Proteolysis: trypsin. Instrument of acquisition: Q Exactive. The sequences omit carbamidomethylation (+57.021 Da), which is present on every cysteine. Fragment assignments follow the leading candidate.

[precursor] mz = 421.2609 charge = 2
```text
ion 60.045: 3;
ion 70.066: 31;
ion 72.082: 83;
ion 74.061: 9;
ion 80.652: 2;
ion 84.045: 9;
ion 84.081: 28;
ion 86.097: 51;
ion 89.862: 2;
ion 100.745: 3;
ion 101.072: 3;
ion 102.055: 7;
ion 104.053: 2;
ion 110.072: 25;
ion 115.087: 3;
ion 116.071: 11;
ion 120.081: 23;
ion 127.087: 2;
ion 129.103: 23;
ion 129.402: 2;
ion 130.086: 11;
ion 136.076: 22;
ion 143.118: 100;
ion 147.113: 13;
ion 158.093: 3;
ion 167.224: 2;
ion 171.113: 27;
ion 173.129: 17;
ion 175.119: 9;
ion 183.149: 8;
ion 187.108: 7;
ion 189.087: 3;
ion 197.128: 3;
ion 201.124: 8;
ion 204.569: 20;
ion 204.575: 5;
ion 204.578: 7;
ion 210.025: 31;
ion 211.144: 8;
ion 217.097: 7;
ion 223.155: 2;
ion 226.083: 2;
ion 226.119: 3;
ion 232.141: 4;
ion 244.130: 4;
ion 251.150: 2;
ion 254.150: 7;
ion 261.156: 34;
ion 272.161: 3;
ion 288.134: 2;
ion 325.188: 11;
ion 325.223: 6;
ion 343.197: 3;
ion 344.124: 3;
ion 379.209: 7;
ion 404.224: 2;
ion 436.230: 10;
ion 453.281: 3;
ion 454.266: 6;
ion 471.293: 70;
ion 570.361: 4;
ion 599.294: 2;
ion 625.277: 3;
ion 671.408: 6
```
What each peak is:
y1 +K: 147.113
y2 +N: 261.156
y4 +PI: 471.293
y5 +V: 570.361
y6 +T: 671.408
b2 +AV: 171.113
b3 +T: 272.161
y1-H2O: 129.103
y1-NH3: 130.086
y2-NH3: 244.130
y4-H2O: 453.281
y4-NH3: 454.266
b3-H2O: 254.150
a2: 143.118
int. VT-CO: 173.129
int. PI-CO: 183.149
int. VP: 197.128
int. VT: 201.124
int. PI: 211.144
int. PIN: 325.188
immonium P: 70.066
immonium V: 72.082
immonium T: 74.061
immonium K-NH3: 84.081
immonium L/I: 86.097
Rank 1: AVTVPINK
Assignment confidence: 0.99
Also possible: nothing close
Mods: none
Monoisotopic mass: 840.5069 Da
Intensity explained: 68%
Backbone bonds with an ion: 5 of 7